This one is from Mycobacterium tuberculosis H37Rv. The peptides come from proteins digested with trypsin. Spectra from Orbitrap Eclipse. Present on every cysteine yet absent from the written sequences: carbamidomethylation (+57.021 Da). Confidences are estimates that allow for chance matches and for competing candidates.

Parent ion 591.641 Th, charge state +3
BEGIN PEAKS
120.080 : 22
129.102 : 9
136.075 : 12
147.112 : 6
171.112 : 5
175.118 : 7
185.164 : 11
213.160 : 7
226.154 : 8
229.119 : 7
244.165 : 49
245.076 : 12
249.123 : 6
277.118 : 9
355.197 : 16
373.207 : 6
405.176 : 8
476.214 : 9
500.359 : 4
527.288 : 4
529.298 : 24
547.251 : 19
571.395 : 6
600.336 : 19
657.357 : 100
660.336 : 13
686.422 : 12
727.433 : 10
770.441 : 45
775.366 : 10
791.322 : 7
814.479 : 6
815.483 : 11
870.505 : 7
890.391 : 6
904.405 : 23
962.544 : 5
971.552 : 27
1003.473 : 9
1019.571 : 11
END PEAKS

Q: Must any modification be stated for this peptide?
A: Modifications to report: none.

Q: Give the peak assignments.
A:
120.080: immonium F
129.102: y1-18
147.112: y1
171.112: internal-LG
185.164: internal-VL-28
213.160: internal-VL
226.154: y2-18
229.119: internal-ID
244.165: y2
245.076: internal-DE
249.123: a2
277.118: b2
355.197: y3-18
373.207: y3
405.176: b3
476.214: b4
529.298: y5
547.251: b5
600.336: y6
657.357: y7
660.336: b6
770.441: y8
775.366: b7
904.405: b8
1003.473: b9

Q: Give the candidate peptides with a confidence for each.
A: {"FEQAAIDEVLGAGVEPK": "firm, 99%"}

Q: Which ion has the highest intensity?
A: m/z 657.357 is y7: the last 7 residues (GAGVEPK), charge 1+.

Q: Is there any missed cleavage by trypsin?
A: The peptide contains none.

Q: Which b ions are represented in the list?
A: b2, b3, b4, b5, b6, b7, b8 and b9.

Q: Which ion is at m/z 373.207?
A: m/z 373.207 is assigned as y3, that is, the last 3 residues (EPK), charge 1+.